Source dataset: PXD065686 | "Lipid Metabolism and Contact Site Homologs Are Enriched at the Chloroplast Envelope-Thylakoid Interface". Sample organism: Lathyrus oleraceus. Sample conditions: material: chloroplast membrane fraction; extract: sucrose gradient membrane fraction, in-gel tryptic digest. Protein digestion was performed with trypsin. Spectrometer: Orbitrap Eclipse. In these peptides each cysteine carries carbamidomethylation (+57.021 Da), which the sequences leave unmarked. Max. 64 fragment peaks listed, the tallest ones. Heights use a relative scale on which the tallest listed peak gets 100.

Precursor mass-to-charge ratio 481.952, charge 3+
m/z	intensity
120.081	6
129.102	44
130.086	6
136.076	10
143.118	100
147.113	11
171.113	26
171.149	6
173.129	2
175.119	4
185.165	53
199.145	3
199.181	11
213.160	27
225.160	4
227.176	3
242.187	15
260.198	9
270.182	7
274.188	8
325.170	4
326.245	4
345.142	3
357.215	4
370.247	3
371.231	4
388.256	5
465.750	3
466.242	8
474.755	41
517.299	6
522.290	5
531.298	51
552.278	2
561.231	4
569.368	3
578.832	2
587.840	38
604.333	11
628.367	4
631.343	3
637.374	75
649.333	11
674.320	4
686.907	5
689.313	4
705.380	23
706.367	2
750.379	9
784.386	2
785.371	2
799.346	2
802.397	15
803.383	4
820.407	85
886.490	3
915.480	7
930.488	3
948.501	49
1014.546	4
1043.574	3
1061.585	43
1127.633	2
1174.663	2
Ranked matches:
* AVVILKDTSEQLK, secure, 99%
Formula: C64H114N16O21 | Calculated mass: 1442.8344 Da | Explained intensity: 89% | Bond coverage: 12 of 12 | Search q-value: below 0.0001 | Measured neutral mass: 1442.834 Da | Order not shown by the fragments: none
Fragment assignments: 147.113 (y1) | 260.198 (y2) | 388.256 (y3) | 517.299 (y4) | 604.333 (y5) | 705.380 (y6) | 820.407 (y7) | 948.501 (y8) | 474.755 (y8++) | 1061.585 (y9) | 531.298 (y9++) | 1174.663 (y10) | 587.840 (y10++) | 637.374 (y11++) | 686.907 (y12++) | 171.113 (b2) | 270.182 (b3) | 129.102 (y1-H2O) | 130.086 (y1-NH3) | 370.247 (y3-H2O) | 371.231 (y3-NH3) | 802.397 (y7-H2O) | 803.383 (y7-NH3) | 930.488 (y8-H2O) | 465.750 (y8-H2O++) | 466.242 (y8-NH3++) | 1043.574 (y9-H2O) | 522.290 (y9-H2O++) | 578.832 (y10-H2O++) | 628.367 (y11-H2O++) | 143.118 (a2) | 242.187 (a3) | 171.149 (internal VV-CO) | 185.165 (internal VI-CO) | 199.145 (internal VV) | 199.181 (internal IL-CO) | 213.160 (internal VI) | 227.176 (internal IL) | 326.245 (internal VIL) | 345.142 (internal SEQ) | 357.215 (internal LKD)